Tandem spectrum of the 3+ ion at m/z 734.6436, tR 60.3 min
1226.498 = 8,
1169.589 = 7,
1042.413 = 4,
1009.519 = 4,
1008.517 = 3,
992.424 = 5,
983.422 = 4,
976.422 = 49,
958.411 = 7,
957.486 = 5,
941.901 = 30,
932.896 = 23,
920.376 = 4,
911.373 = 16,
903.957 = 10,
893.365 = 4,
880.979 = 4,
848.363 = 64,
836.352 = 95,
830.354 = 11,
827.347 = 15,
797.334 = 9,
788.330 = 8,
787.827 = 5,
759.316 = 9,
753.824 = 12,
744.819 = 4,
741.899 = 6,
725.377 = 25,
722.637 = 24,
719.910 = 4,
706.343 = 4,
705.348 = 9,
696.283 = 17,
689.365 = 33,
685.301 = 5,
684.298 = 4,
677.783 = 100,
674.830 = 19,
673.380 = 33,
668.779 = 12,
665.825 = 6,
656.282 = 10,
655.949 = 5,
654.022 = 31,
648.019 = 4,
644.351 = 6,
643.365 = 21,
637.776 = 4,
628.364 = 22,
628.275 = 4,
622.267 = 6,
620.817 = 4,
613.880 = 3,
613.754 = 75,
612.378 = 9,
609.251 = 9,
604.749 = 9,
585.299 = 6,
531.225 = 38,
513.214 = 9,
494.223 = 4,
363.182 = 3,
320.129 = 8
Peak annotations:
mz,ion
363.182,y3
494.223,y4
609.251,y5
696.283,y6
797.334,y7
911.373,y8
1042.413,y9
1226.498,y11
613.754,y11 2+
677.783,y12 2+
759.316,y13 2+
787.827,y14 2+
836.352,y15 2+
941.901,y17 2+
992.424,y18 2+
320.129,b3
531.225,b5
628.275,b6
685.301,b7
848.363,b8
976.422,b9
604.749,y11-H2O 2+
668.779,y12-H2O 2+
827.347,y15-H2O 2+
932.896,y17-H2O 2+
983.422,y18-H2O 2+
513.214,b5-H2O
830.354,b8-H2O
958.411,b9-H2O
788.330,y14 2+ iso1
Peptide: SMTPNPGYQPSMNTSDMMGR
Match probability: 99%
Alternative assignments: none found
Calculated mass: 2200.9010 Da
Matched intensity: 65%
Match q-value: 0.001
Precursor neutral mass: 2200.909 Da

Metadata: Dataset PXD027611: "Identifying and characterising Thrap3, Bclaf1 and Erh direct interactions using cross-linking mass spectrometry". Taxon: Mus musculus. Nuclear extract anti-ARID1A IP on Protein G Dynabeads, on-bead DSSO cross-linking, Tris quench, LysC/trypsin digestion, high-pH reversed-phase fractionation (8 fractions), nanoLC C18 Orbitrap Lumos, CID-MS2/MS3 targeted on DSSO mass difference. Recorded for this sample: strain: mouse embryonic stem cells; material: nuclear extract; treatment: DSSO cross-linking; extract: anti-ARID1A immunoprecipitation, high-pH reversed-phase fractionated. Protein cleavage by trypsin. Acquired on Orbitrap Fusion Lumos with CID.